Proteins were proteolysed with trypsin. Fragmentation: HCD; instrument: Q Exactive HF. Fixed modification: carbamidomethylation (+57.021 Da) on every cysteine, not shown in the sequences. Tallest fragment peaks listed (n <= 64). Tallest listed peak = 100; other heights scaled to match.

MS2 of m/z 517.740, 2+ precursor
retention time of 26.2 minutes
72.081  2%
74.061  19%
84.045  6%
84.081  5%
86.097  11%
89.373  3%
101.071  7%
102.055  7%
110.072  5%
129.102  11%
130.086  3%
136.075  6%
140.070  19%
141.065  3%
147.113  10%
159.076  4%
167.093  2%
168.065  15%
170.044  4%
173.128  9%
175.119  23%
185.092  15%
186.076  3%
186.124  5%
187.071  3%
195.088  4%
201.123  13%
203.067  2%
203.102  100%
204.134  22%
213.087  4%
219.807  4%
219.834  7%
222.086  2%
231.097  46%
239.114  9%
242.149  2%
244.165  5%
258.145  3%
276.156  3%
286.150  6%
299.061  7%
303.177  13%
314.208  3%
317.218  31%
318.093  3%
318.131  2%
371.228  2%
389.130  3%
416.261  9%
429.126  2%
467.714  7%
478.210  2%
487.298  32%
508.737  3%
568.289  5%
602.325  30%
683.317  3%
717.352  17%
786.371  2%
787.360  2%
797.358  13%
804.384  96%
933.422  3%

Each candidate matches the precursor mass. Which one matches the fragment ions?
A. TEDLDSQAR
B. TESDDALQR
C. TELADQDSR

The answer is TESDDALQR, option B. Matches among the b and y ions: 4 for A, 10 for B and 4 for C.

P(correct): 0.99
Assignments: 175.12 -> y1, 303.18 -> y2, 416.26 -> y3, 487.30 -> y4, 602.33 -> y5, 717.35 -> y6, 804.38 -> y7, 933.42 -> y8, 231.10 -> b2, 318.13 -> b3, 286.15 -> y2-NH3, 786.37 -> y7-H2O, 787.36 -> y7-NH3, 213.09 -> b2-H2O, 74.06 -> a1, 203.10 -> a2, 508.74 -> p-H2O 2+, 159.08 -> DA-CO internal, 187.07 -> DA internal, 203.07 -> SD internal, 242.15 -> LQ internal, 318.09 -> SDD internal, 389.13 -> SDDA internal, 84.05 -> imm. E-H2O, 86.10 -> imm. L/I, 101.07 -> imm. Q, 102.06 -> imm. E